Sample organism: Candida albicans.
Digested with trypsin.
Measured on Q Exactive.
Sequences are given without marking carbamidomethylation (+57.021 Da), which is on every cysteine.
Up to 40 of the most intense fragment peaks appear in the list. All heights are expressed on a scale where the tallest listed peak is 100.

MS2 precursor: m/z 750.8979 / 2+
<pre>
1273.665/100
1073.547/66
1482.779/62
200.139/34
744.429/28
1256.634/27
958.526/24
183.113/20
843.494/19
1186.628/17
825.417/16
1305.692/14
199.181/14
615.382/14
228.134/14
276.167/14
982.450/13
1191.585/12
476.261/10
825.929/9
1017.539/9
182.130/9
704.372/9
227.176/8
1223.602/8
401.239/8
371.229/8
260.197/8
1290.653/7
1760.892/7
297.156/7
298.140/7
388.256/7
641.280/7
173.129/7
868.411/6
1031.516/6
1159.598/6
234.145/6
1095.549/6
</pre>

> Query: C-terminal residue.
That is lysine (K).

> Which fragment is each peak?
200.139 -> a_2+; 228.134 -> b_2+; 260.197 -> y_2+; 297.156 -> b_3-H2O+; 298.140 -> b_3-NH3+; 371.229 -> y_3-NH3+; 388.256 -> y_3+; 615.382 -> y_5+; 641.280 -> b_6-NH3+; 744.429 -> y_6+; 843.494 -> y_7+; 868.411 -> b_8-H2O+; 958.526 -> y_8+; 982.450 -> b_9-H2O+; 1073.547 -> y_9+; 1186.628 -> y_10+; 1256.634 -> y_11-NH3+; 1273.665 -> y_11+

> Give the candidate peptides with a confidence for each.
1. QVSLDDVENLQIK (confidence 0.99)

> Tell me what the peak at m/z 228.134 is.
The ion observed at m/z 228.134 is b_2+. It represents the first 2 residues (QV), charge 1+.

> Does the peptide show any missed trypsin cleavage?
Zero missed sites.

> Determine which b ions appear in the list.
b2.